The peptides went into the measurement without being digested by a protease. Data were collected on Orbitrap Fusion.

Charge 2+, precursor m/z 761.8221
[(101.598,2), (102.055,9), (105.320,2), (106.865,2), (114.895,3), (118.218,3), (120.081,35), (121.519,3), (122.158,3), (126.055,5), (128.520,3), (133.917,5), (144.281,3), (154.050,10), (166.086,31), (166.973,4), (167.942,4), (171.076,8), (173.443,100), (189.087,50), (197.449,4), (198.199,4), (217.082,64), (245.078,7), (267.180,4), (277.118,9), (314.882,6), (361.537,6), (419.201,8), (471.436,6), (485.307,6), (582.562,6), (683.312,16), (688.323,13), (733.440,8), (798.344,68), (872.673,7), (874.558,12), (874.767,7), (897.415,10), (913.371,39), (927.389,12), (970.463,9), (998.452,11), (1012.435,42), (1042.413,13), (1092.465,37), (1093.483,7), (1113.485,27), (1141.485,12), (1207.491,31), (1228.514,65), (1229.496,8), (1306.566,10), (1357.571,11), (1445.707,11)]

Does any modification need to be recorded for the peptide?
Nope.

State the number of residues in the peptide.
Residues: 12.

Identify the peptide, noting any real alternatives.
{"SEVDTRYFDDEF": 0.99}

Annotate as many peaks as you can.
166.09 [y1], 1092.47 [y8], 1207.49 [y9], 1306.57 [y10], 217.08 [b2], 688.32 [b6], 998.45 [b8], 1113.49 [b9], 1228.51 [b10], 277.12 [y2-H2O], 189.09 [a2], 970.46 [a8], 245.08 [int(DE)], 102.06 [E immonium], 120.08 [F immonium]

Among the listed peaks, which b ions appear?
b2, b6, b8, b9 and b10.

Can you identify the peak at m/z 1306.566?
The peak at m/z 1306.566 is y10: the last 10 residues (VDTRYFDDEF), charge 1+.

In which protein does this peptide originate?
RAC-beta serine/threonine-protein kinase (AKT2, P31751), residues 432 to 443.